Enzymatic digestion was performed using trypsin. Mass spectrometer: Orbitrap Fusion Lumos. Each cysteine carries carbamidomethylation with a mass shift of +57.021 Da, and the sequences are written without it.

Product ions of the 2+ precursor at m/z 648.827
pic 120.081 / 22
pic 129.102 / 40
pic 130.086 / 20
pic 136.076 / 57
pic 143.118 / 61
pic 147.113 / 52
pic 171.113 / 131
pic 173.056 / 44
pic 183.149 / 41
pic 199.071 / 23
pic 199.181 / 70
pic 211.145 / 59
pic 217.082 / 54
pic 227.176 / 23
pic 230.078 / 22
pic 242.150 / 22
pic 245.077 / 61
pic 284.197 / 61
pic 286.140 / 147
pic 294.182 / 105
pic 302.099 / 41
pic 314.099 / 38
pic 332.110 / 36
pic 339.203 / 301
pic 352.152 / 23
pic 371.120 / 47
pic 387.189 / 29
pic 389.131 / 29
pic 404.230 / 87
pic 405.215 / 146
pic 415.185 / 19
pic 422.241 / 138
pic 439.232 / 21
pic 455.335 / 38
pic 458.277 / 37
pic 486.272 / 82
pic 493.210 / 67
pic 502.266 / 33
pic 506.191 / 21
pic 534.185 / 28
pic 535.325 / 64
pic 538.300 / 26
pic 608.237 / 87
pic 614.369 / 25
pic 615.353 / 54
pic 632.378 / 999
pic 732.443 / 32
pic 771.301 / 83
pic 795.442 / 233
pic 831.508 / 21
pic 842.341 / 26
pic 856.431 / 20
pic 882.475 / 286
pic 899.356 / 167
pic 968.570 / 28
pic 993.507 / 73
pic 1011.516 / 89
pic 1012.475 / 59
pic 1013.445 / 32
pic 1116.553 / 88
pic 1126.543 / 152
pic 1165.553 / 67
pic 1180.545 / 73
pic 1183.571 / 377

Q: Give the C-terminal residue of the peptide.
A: Lysine, symbol K.

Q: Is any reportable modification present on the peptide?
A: No, nothing to report.

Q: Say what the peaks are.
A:
y(1): 147.113
y(2): 294.182
y(3): 422.241
y(4): 535.325
y(5): 632.378
y(6): 795.442
y(7): 882.475
y(8): 1011.516
y(9): 1126.543
y(10): 1183.571
b(2): 171.113
b(3): 286.140
b(4): 415.185
y(1)-H2O: 129.102
y(1)-NH3: 130.086
y(3)-H2O: 404.230
y(3)-NH3: 405.215
y(5)-NH3: 615.353
y(8)-H2O: 993.507
y(10)-H2O: 1165.553
a(2): 143.118
a(4): 387.189
int GD: 173.056
int PL-CO: 183.149
int ES-H2O: 199.071
int PL: 211.145
int ES: 217.082
int LQ: 242.150
int DE: 245.077
int GDE: 302.099
int DES-H2O: 314.099
int DES: 332.110
int PLQ: 339.203
int GDES: 389.131
int PLQF: 486.272
int YPLQ: 502.266
imm F: 120.081
imm Y: 136.076

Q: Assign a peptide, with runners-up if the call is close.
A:
  IGDESYPLQFK | 0.99

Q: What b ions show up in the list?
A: b2, b3 and b4.

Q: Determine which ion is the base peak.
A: The signal at m/z 632.378 is annotated y(5): the last 5 residues (PLQFK), charge 1+.